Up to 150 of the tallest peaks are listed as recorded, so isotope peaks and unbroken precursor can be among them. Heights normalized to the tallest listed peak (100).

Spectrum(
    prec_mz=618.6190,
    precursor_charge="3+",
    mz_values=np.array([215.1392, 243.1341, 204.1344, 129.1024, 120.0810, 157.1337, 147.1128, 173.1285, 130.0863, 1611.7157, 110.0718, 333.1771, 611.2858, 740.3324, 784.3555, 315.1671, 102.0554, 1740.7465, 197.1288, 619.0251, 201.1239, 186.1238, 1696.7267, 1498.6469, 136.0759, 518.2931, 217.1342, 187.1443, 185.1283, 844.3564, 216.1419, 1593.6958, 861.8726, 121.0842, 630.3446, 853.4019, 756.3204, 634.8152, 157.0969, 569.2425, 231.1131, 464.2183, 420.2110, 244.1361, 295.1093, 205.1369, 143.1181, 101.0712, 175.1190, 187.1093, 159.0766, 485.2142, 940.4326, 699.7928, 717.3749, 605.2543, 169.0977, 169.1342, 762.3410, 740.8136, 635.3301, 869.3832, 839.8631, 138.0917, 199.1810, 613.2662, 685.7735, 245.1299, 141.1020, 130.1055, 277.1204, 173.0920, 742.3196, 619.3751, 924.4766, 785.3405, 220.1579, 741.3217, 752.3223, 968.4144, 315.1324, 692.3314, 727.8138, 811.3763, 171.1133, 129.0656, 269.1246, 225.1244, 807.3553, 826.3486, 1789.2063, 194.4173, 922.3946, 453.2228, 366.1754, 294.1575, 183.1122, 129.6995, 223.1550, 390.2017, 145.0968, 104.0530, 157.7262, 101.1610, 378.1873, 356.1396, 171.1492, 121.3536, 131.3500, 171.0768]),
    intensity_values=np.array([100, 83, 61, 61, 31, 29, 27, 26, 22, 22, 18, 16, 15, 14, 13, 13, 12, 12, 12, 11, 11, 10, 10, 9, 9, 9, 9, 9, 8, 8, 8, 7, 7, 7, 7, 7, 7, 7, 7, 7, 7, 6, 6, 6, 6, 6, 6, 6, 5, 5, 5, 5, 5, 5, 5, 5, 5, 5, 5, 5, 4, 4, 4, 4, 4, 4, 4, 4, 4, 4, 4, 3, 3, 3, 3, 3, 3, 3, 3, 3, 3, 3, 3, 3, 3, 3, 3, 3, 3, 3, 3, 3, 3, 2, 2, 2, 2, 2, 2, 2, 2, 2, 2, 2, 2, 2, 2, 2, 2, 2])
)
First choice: LEITSTPNQDSPLSEGK + a calcium ion in place of two protons (+37.947 Da) (site open) [90%]
Source protein: Superoxide dismutase [Mn] (sodA, P54375)
Precursor neutral mass: 1852.835 Da
Labelled peaks: 101.0712 immonium Q, 102.0554 immonium E, 129.1024 y1-H2O, 130.0863 y1-NH3, 130.1055 y1-H2O iso1, 147.1128 y1, 173.1285 LS-CO internal, 183.1122 LS-H2O internal, 186.1238 y2-H2O, 187.1093 y2-NH3, 201.1239 LS internal, 204.1344 y2, 205.1369 y2 iso1, 215.1392 a2, 216.1419 a2 iso1, 225.1244 b2-H2O, 243.1341 b2, 244.1361 b2 iso1, 315.1671 y3-H2O, 333.1771 y3, 420.2110 y4, 605.2543 y11++, 630.3446 y6, 717.3749 y7, 740.8136 y14-H2O++, 741.3217 y14-H2O++ iso1, 861.8726 y16-H2O++, 1498.6469 y14, 1593.6958 y15-H2O, 1611.7157 y15, 1740.7465 y16

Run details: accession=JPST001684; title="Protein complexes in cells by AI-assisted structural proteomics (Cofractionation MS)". The sample under study is from Bacillus subtilis subsp. subtilis str. 168. Experimental condition: strain: 168. The protein sample was treated with trypsin for digestion. Data were collected on Q Exactive.